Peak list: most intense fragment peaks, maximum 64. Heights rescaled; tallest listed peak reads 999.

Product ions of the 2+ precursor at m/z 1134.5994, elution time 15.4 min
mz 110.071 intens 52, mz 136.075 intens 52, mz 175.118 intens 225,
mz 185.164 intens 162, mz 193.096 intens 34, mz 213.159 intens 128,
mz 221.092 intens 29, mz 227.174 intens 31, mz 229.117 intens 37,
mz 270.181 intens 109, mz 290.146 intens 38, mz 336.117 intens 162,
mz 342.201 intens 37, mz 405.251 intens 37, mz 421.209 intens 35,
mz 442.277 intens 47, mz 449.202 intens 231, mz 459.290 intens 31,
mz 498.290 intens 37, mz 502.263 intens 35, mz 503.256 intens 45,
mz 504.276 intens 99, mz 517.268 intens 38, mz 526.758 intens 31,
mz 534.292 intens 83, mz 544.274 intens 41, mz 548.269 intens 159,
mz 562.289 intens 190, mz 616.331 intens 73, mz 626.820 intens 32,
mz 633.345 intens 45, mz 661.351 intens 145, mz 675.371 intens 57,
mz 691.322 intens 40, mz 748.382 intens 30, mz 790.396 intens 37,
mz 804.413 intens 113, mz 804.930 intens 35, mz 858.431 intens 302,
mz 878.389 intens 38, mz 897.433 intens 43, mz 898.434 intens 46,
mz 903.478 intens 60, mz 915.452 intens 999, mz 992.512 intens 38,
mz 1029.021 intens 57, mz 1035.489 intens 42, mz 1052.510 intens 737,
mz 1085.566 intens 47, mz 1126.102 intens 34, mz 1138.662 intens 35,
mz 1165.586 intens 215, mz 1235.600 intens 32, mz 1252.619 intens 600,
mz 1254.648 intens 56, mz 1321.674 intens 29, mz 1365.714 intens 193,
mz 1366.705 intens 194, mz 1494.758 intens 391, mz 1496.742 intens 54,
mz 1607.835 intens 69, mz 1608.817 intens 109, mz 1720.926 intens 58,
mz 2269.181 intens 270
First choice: VLGYDLLELSLHGPQETLDR [near certain]
Formula: C101H162N26O33; Calculated mass: 2267.1798 Da; Observed mass: 2267.184 Da; Residues whose order the peaks leave open: V1-L2, Y4-D5, P14-E16, T17-L18
Marked peaks:
175.118 → y(1)
290.146 → y(2)
504.276 → y(4)
858.431 → y(7)
915.452 → y(8)
1052.510 → y(9)
1165.586 → y(10)
1252.619 → y(11)
626.820 → y(11)²⁺
1365.714 → y(12)
1494.758 → y(13)
1607.835 → y(14)
804.413 → y(14)²⁺
1720.926 → y(15)
213.159 → b(2)
270.181 → b(3)
548.269 → b(5)
661.351 → b(6)
903.478 → b(8)
897.433 → y(8)-H2O
898.434 → y(8)-NH3
1035.489 → y(9)-NH3
1235.600 → y(11)-NH3
185.164 → a(2)
193.096 → int(GY-CO)
221.092 → int(GY)
227.174 → int(LL)
229.117 → int(DL)
336.117 → int(GYD)
342.201 → int(DLL)
449.202 → int(LGYD)
110.071 → immonium H
136.075 → immonium Y

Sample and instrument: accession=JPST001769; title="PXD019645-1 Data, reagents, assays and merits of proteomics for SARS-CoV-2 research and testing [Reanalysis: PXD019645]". Protease for the digest: trypsin. The instrument used was Orbitrap Fusion Lumos.